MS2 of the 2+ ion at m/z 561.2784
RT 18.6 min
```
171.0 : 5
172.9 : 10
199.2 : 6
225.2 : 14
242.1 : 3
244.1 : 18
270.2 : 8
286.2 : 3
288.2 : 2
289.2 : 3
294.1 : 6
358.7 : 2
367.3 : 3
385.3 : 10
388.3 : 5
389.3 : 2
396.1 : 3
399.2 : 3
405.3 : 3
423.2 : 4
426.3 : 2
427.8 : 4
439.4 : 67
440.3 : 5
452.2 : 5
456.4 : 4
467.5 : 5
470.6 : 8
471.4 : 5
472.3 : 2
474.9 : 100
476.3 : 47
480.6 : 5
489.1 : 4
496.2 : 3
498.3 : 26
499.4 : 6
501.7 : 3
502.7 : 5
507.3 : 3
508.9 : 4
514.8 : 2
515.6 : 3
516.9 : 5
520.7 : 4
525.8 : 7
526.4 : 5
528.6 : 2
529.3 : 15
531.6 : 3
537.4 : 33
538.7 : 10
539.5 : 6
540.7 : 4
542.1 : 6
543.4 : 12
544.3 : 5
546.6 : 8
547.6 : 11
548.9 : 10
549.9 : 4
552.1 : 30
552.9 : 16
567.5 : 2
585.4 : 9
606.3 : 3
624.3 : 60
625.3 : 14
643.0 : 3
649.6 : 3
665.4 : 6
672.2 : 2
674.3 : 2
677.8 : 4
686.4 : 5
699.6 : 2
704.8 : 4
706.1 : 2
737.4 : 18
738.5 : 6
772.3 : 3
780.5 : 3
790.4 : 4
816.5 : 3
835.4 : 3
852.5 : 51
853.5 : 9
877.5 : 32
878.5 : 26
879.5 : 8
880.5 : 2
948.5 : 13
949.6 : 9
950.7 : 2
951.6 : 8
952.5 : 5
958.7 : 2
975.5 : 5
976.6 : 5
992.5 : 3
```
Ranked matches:
* GLVDISNEM(ox)K (prob. 99%)
Chemical formula: C46H80N12O18S
Backbone bonds with an ion: 8 of 9
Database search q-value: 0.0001
Species: Trypanosoma brucei
Neutral mass: 1120.542 Da
Identified fragments: 624.3 y_5, 852.5 y_7, 476.3 y_8^2, 537.4 y_4, 552.1 precursor-H2O^2, 498.3 b_5, 737.4 y_6, 625.3 y_5 isotope, 385.3 b_4, 585.4 b_6, 853.5 y_7 isotope, 951.6 y_8, 270.2 b_3, 738.5 y_6 isotope, 499.4 b_5 isotope, 294.1 y_2, 952.5 y_8 isotope, 975.5 b_9, 423.2 y_3, 835.4 y_7-NH3, 405.3 y_3-H2O, 606.3 y_5-H2O, 367.3 b_4-H2O

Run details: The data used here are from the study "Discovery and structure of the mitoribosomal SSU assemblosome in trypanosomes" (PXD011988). The sample was taken from Trypanosoma brucei brucei TREU927. The sample: strain: TREU927; material: affinity-purified mitoribosomal small subunit assembly intermediate. The peptides result from digestion with trypsin. Data were collected on LTQ Orbitrap Elite. Fragment masses are of low resolution, good to about 0.5 m/z.